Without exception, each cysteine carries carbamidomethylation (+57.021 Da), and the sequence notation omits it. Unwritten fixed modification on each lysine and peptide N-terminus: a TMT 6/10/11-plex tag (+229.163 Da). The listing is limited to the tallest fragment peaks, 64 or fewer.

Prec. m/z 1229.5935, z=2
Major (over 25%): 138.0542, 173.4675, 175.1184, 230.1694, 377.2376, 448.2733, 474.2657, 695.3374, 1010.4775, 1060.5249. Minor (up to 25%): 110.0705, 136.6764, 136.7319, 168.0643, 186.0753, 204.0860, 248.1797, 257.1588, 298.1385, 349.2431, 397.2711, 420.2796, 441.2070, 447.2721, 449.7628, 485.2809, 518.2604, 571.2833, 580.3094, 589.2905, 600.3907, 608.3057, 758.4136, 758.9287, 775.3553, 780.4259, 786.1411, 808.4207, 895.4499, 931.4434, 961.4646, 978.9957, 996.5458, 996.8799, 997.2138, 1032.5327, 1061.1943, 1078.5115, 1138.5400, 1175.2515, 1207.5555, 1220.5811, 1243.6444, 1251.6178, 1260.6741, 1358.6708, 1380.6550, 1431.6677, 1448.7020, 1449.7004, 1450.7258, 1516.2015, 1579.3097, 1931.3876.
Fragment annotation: 175.1184 [y1 +R], 474.2657 [y4 +GIE], 589.2905 [y5 +D], 775.3553 [y7 +GE], 931.4434 [y9 +GV], 1078.5115 [y10 +F], 1207.5555 [y11 +E], 1448.7020 [y13 +QI], 377.2376 [b1 +F], 448.2733 [b2 +A], 608.3057 [b3 +C], 695.3374 [b4 +S], 808.4207 [b5 +L], 895.4499 [b6 +S], 1010.4775 [b7 +D], 1138.5400 [b8 +Q], 1251.6178 [b9 +I], 1380.6550 [b10 +E], 571.2833 [y5-18], 1431.6677 [y13-17], 349.2431 [a1], 420.2796 [a2], 580.3094 [a3], 780.4259 [a5], 1220.5811 [prec-18(2+)], 518.2604 [internal QIEF], 230.1694 [intact tag], 1449.7004 [y13+i]
Proposed peptide: FACSLSDQIEFGVGEDGIER (prob. 0.99)
Modifications: only the fixed ones | Elemental formula: C103[13C]4H165N26[15N]O37S | Calculated mass: 2457.1685 Da | Mass error: +1.6 ppm | Matched intensity: 60% | Cleavages seen: 15 of 19 | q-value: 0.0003 | Protein: HTH La-type RNA-binding domain-containing protein (CTHT_0009940, G0S0G5) | Protein positions: 704-723 | Species: Chaetomium thermophilum | Observed mass: 2457.172 Da | Residues the ladder does not order: G12-V13, G14-E15, G17-E19

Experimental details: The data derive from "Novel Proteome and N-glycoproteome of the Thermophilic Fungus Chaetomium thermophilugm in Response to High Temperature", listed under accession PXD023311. The biological material was derived from Thermochaetoides thermophila. Conditions of this sample: strain: CGMCC 3.17990; material: mycelium; medium: CCM medium; time: 3 days growth; temperature: 30, 50 and 55 °C mixed in one TMT set; fraction: 7. The digest was prepared with trypsin. Mass spectrometer: Q Exactive Plus. Fragmentation method: HCD.